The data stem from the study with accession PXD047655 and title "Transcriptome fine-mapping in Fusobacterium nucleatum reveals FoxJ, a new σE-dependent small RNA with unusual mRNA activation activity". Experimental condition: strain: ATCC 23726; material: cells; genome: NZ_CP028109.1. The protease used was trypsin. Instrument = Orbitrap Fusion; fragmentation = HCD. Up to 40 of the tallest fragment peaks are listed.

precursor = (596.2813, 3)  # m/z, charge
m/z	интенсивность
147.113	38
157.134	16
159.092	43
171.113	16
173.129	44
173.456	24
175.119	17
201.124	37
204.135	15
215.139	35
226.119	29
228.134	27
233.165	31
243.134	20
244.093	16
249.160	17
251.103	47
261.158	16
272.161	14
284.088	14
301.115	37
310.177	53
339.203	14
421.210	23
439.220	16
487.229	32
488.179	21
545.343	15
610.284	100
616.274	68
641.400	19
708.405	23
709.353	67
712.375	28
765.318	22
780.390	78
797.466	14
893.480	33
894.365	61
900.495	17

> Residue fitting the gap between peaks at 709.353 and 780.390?
Gap of 71.037 observed, consistent with residue mass 71.037 for alanine (A).

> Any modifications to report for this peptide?
Yes, modified as follows: deamidation on N4.

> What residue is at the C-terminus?
It is lysine (K).

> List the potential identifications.
DYKN[+0.9840]GWEIAVGNEYK (0.90)

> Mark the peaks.
m/z 610.284: y5
m/z 780.390: y7
m/z 709.353: y6
m/z 894.365: b7
m/z 310.177: y2
m/z 251.103: a2
m/z 159.092: imm. W
m/z 147.113: y1
m/z 301.115: int GNE
m/z 215.139: int EI-CO
m/z 893.480: y8
m/z 487.229: int KN[+0.9840]GW
m/z 228.134: int AVG
m/z 421.210: y3-H2O
m/z 765.318: b6
m/z 488.179: int N[+0.9840]GWE
m/z 243.134: int EI
m/z 171.113: int AV
m/z 439.220: y3
m/z 244.093: int NE

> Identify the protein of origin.
Outer membrane protein transport protein, Ompp1/FadL/TodX family (HMPREF0397_0080, D5RA45), residues 377 to 391.

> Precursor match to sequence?
Error +0.6 ppm vs. calculated m/z 596.2809.